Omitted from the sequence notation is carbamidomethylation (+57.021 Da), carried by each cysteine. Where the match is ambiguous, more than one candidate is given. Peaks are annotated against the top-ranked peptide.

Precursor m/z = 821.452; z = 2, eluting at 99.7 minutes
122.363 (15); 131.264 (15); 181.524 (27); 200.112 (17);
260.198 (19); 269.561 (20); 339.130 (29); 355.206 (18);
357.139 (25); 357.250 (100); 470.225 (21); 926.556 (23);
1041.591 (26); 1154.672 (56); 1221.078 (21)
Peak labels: 260.198 [y2], 357.250 [y3], 926.556 [y8], 1041.591 [y9], 1154.672 [y10], 357.139 [b4-H2O], 470.225 [b5-H2O]
Likeliest peptide: ADTSILDEDLLVPLK
Probability: 0.90
Calculated monoisotopic mass: 1640.8873 Da
Bond coverage: 5 of 14
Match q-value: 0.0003
From protein: Selenoprotein O (KIW84_066553, A0A9D5ABR3)
Residues: 494-508
Species: Pisum sativum
Precursor neutral mass: 1640.889 Da

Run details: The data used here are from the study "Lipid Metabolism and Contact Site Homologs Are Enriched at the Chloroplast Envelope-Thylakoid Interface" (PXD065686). Material from Lathyrus oleraceus was analysed. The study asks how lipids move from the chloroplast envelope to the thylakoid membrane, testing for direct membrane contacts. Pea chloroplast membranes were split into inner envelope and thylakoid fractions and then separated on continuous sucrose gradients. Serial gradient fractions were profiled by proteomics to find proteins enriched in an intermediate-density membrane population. Sample details: material: chloroplast membrane fraction; extract: sucrose gradient membrane fraction, in-gel tryptic digest. The proteins were cleaved with trypsin. Measured on Orbitrap Eclipse.